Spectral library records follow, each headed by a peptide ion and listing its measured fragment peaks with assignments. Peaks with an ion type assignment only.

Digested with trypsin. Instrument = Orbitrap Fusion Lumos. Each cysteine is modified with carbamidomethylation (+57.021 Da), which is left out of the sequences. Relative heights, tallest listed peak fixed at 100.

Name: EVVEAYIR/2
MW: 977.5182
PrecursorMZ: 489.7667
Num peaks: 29
102.05 6 a1
136.08 8 immonium Y
158.09 2 y1-NH3
171.15 2 int(VV-CO)
175.12 19 y1
199.14 1 int(VV)
201.09 2 int(EA)
201.12 59 a2
211.11 8 b2-H2O
229.12 24 b2
235.11 2 int(AY)
249.16 3 int(YI-CO)
271.18 7 y2-NH3
277.16 2 int(YI)
288.20 8 y2
300.16 5 int(VEA)
310.18 7 b3-H2O
364.15 3 int(EAY)
434.24 4 y3-NH3
439.22 3 b4-H2O
451.27 19 y3
463.22 2 int(VEAY)
505.28 3 y4-NH3
522.30 68 y4
633.34 18 y5-H2O
651.35 100 y5
733.38 2 y6-NH3
750.41 89 y6
849.48 3 y7
Match confidence: secure, 99%

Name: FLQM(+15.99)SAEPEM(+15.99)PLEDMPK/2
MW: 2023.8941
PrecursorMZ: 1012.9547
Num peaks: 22
226.15 9 y2-H2O
233.16 36 a2
244.17 33 y2
261.16 22 b2
340.19 10 int(PLE)
374.14 37 int(PEM(+15.99))
375.21 9 y3
389.22 29 b3
455.21 30 int(PLED)
490.23 10 y4
584.28 10 int(PEM(+15.99)PL)
586.25 10 int(PLEDM)
602.25 11 y5-NH3
619.27 12 y5
676.32 11 b6-H2O
829.41 51 y7
912.44 9 y8-CH4SO
976.44 12 y8
1138.54 100 y10-CH4SO
1202.54 47 y10
1267.58 18 y11-CH4SO
1425.66 11 y13-CH4SO
Match confidence: secure, 99%

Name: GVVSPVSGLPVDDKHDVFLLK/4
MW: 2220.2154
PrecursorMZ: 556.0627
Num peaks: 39
159.11 1 int(VS-CO)
169.13 10 int(PV-CO)
185.09 2 int(SP)
187.11 3 int(VS)
197.13 5 int(PV)
211.15 1 int(LP)
244.13 2 int(DK)
256.17 3 b3
260.20 4 y2
266.15 2 int(VSP-H2O)
284.16 4 int(VSP)
312.16 2 int(PVD)
341.18 3 int(PVSG)
343.20 2 b4
373.28 2 y3
427.19 3 int(PVDD)
440.25 1 b5
454.27 4 int(PVSGL)
520.35 3 y4
619.42 3 y5
665.37 3 b8-H2O
683.38 4 b8
734.45 5 y6
853.50 1 y7-H2O
871.51 16 y7
999.61 7 y8
1114.63 8 y9
1229.66 17 y10
1328.73 11 y11
1407.77 5 y12-H2O
1425.78 100 y12
1538.86 4 y13
1595.89 8 y14
1664.91 2 y15-H2O
1682.92 43 y15
1763.98 1 y16-H2O
1781.99 12 y16
1861.04 2 y17-H2O
1879.05 17 y17
Match confidence: secure, 99%

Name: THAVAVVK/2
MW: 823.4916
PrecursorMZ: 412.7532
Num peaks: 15
110.07 32 immonium H
129.10 100 y1-H2O
130.09 35 y1-NH3
147.11 48 y1
239.11 27 b2
242.15 21 int(AVA)
246.18 12 y2
310.15 15 b3
341.22 12 int(AVAV)
379.21 6 int(HAVA)
409.22 11 b4
480.26 29 b5
579.32 15 b6
586.39 14 y6
723.45 14 y7
Match confidence: secure, 99%